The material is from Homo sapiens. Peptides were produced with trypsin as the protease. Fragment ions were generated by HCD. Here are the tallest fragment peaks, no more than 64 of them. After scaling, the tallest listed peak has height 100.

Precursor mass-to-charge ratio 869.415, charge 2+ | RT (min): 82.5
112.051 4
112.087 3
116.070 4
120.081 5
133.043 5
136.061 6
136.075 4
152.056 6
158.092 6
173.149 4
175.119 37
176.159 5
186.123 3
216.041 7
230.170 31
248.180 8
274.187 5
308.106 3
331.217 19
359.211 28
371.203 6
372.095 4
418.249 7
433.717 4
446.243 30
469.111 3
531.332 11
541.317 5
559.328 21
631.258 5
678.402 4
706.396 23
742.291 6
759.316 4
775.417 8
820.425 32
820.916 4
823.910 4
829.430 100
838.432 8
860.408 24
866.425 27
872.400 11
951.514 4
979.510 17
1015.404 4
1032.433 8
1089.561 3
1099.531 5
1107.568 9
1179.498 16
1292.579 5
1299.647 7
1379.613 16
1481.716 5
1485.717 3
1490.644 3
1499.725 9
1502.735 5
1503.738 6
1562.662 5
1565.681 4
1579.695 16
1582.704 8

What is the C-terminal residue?
Arginine (R)

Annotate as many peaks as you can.
175.119: y1; 274.187: y2; 631.258: y4; 759.316: y5; 872.400: y6; 1032.433: y7; 1179.498: y8; 1292.579: y9; 1379.613: y10; 359.211: b1; 446.243: b2; 559.328: b3; 706.396: b4; 866.425: b5; 979.510: b6; 1107.568: b7; 158.092: y1-NH3; 371.203: y3-NH3; 742.291: y5-NH3; 1015.404: y7-NH3; 541.317: b3-H2O; 1089.561: b7-H2O; 331.217: a1; 418.249: a2; 531.332: a3; 678.402: a4; 838.432: a5; 951.514: a6; 820.425: precursor-H3PO4 2+; 860.408: precursor-H2O 2+; 308.106: internal FC[+57.0215]; 372.095: internal QY[+79.9663]; 112.087: R-NH3 immonium; 120.081: F immonium; 133.043: C(cam) immonium; 136.075: Y immonium; 216.041: Y(ph) immonium; 230.170: intact tag

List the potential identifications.
[+229.1629]-ESIFC[+57.0215]IQY[+79.9663]NVR (0.99)

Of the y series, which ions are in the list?
y1, y2, y4, y5, y6, y7, y8, y9 and y10.

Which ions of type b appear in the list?
b1, b2, b3, b4, b5, b6 and b7.

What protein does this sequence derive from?
Myosin-1 (MYH1, P12882), residues 813 to 823.